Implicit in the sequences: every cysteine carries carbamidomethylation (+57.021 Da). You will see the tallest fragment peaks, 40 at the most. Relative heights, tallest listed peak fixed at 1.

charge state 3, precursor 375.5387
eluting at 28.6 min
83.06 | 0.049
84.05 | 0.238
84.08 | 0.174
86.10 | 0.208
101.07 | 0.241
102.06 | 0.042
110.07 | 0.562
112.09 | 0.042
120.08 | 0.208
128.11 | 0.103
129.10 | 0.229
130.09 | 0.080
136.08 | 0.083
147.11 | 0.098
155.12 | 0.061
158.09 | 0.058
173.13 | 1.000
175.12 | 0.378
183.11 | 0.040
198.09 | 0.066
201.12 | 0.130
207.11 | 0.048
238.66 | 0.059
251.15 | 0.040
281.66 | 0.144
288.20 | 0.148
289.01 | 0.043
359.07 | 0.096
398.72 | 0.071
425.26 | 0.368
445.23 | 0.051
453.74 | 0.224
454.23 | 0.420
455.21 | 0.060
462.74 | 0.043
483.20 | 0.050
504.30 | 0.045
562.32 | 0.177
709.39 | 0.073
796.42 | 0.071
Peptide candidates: {"TVQSFHHLR": "99%"}
Formula: C50H77N17O13; Monoisotopic mass: 1123.5887 Da; Precursor error: +5.0 ppm; Explained intensity: 77%; Cleavages seen: 7 of 8; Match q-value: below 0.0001; Order taken from the database: T1-V2
Fragment annotation:
175.12 y1 +R
288.20 y2 +L
425.26 y3 +H
562.32 y4 +H
281.66 y4++
709.39 y5 +F
796.42 y6 +S
398.72 y6++
462.74 y7++ +Q
201.12 b2 +TV
158.09 y1-NH3
453.74 y7-H2O++
454.23 y7-NH3++
183.11 b2-H2O
173.13 a2
251.15 internal HL
84.05 Imm-Q-NH3
86.10 Imm-L/I
101.07 Imm-Q
110.07 Imm-H
112.09 Imm-R-NH3
120.08 Imm-F

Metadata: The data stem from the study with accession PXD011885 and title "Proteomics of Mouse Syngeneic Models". The sample was taken from Mus musculus. Sample details: strain: A20; tumor type: B cell lymphoma; extract: membrane-enriched fraction. The protein sample was treated with trypsin for digestion. Mass spectrometer Q Exactive, fragmentation HCD.